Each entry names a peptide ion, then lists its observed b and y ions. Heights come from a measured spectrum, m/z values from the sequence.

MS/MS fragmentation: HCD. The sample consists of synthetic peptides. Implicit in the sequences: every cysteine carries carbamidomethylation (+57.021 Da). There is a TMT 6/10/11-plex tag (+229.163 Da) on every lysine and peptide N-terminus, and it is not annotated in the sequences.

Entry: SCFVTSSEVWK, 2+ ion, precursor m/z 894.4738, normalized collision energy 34
317.202,27% "b1"
376.276,100% "y1"
477.233,32% "b2"
562.355,74% "y2"
624.301,44% "b3"
661.423,37% "y3"
723.370,60% "b4"
790.466,17% "y4"
824.417,40% "b5"
877.498,25% "y5"
911.449,17% "b6"
964.530,42% "y6"
998.481,12% "b7"
1065.578,51% "y7"
1127.524,56% "b8"
1164.646,23% "y8"
1226.592,53% "b9"
1412.672,13% "b10"

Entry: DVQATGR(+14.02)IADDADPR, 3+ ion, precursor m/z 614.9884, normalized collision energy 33
175.119,10% "y1"
272.172,100% "y2"
345.197,100% "b1"
444.266,36% "b2"
572.324,33% "b3"
635.851,5% "b10++"
643.361,22% "b4"
693.365,6% "b11++"
744.409,17% "b5"
749.884,16% "y14++"
786.397,69% "b13++"
801.430,9% "b6"

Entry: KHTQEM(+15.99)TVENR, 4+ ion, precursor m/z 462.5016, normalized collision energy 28
175.119,12% "y1"
259.140,9% "y4++"
289.162,23% "y2"
318.536,13% "b4+++"
361.550,59% "b5+++"
362.747,24% "b2++"
410.562,83% "b6+++"
413.271,10% "b3++"
418.204,100% "y3"
444.245,23% "b7+++"
477.300,35% "b4++"
517.273,45% "y4"
541.822,57% "b5++"
615.339,26% "b6++"
618.321,56% "y5"
665.863,24% "b7++"
765.356,8% "y6"

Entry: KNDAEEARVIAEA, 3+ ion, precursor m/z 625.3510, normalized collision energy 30
219.098,5% "y2"
290.135,4% "y3"
294.218,4% "b1++"
351.239,1% "b2++"
408.753,58% "b3++"
444.271,100% "b4++"
508.792,19% "b5++"
573.314,55% "b6++"
608.832,7% "b7++"
658.388,4% "y6"
686.883,2% "b8++"
729.425,21% "y7"
792.959,6% "b10++"
858.468,25% "y8"
892.999,4% "b12++"
987.511,18% "y9"
1058.548,9% "y10"

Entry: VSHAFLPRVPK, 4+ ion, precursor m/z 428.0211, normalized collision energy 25
237.168,3% "y2++"
277.168,66% "b3++"
312.687,31% "b4++"
329.239,3% "b1"
376.276,2% "y1"
379.896,4% "b8+++"
386.221,13% "b5++"
413.279,45% "y5++"
416.271,19% "b2"
431.938,3% "y9+++"
442.763,5% "b6++"
460.949,1% "y10+++"
469.821,32% "y6++"
473.328,8% "y2"
543.355,100% "y7++"
553.330,16% "b3"
572.397,2% "y3"
578.874,74% "y8++"
624.367,4% "b4"
771.435,1% "b5"
884.519,1% "b6"

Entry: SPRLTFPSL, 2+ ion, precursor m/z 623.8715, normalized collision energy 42
132.102,8% "y1"
219.134,45% "y2"
316.187,100% "y3"
317.202,72% "b1"
342.224,5% "b4++"
392.748,27% "b5++"
463.255,16% "y4"
466.282,23% "b6++"
514.808,19% "b7++"
558.324,24% "b8++"
570.356,14% "b3"
683.440,3% "b4"
784.488,13% "b5"
930.541,25% "y8"
931.556,23% "b6"

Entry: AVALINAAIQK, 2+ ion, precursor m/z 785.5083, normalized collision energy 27
301.207,58% "b1"
376.276,50% "y1"
400.276,100% "b2"
471.313,70% "b3"
504.334,78% "y2"
584.397,93% "b4"
617.418,40% "y3"
688.456,52% "y4"
697.481,79% "b5"
759.493,31% "y5"
811.524,37% "b6"
873.536,91% "y6"
882.561,43% "b7"
953.598,34% "b8"
986.620,67% "y7"
1066.682,36% "b9"
1099.704,42% "y8"
1170.741,56% "y9"
1194.741,24% "b10"
1269.809,19% "y10"

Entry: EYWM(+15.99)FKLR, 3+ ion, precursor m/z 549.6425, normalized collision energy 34
175.119,100% "y1"
288.203,8% "y2"
323.234,7% "y3++"
359.213,38% "b1"
396.768,20% "y4++"
470.286,4% "y5++"
522.276,51% "b2"
563.326,6% "y6++"
644.857,15% "y7++"
645.461,3% "y3"
680.362,97% "b6++"
708.355,31% "b3"
736.904,25% "b7++"
855.391,7% "b4"

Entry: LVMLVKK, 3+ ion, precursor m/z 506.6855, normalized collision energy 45
343.254,100% "b1"
367.270,4% "y2++"
376.276,62% "y1"
416.805,7% "y3++"
442.323,68% "b2"
473.347,10% "y4++"
538.867,17% "y5++"
573.363,75% "b3"
588.401,19% "y6++"
686.447,55% "b4"
733.534,16% "y2"
785.516,25% "b5"
832.602,15% "y3"
945.686,10% "y4"
1076.727,9% "y5"
1175.795,3% "y6"

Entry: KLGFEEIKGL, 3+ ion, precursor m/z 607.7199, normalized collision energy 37
294.218,29% "b1++"
350.760,21% "b2++"
379.270,33% "b3++"
452.805,25% "b4++"
517.326,54% "b5++"
546.381,50% "y3"
581.847,100% "b6++"
587.428,12% "b1"
638.389,33% "b7++"
659.465,29% "y4"
788.508,17% "y5"
917.551,12% "y6"
1033.645,4% "b5"
1064.619,8% "y7"
1121.640,12% "y8"
1162.687,12% "b6"
1234.724,8% "y9"
1275.771,4% "b7"

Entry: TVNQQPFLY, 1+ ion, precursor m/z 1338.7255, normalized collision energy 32
295.165,2% "y2"
331.218,15% "b1"
430.286,17% "b2"
539.286,5% "y4"
544.329,25% "b3"
672.388,54% "b4"
800.446,100% "b5"
897.499,7% "b6"
1044.568,25% "b7"
1157.652,15% "b8"

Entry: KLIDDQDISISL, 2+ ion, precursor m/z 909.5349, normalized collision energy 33
219.134,10% "y2"
332.218,1% "y3"
586.358,5% "b6++"
587.428,3% "b1"
643.871,100% "b7++"
700.414,43% "b8++"
743.930,76% "b9++"
800.472,11% "b10++"
813.596,2% "b3"
843.988,12% "b11++"
928.623,3% "b4"
1043.650,3% "b5"
1171.709,1% "b6"
1286.736,6% "b7"
1399.820,3% "b8"
1486.852,2% "b9"

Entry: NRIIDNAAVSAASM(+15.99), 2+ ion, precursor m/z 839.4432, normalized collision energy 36
166.053,45% "y1"
253.085,62% "y2"
324.122,14% "y3"
344.213,2% "b1"
395.159,3% "y4"
482.192,4% "y5"
500.314,11% "b2"
513.798,33% "b7++"
549.317,100% "b8++"
598.851,62% "b9++"
613.398,3% "b3"
642.367,76% "b10++"
677.886,38% "b11++"
713.404,27% "b12++"
726.482,4% "b4"
756.920,6% "b13++"
841.509,37% "b5"
955.552,5% "b6"
1026.589,6% "b7"
1097.626,21% "b8"
1196.695,7% "b9"
1283.727,4% "b10"
1354.764,4% "b11"
1425.801,3% "b12"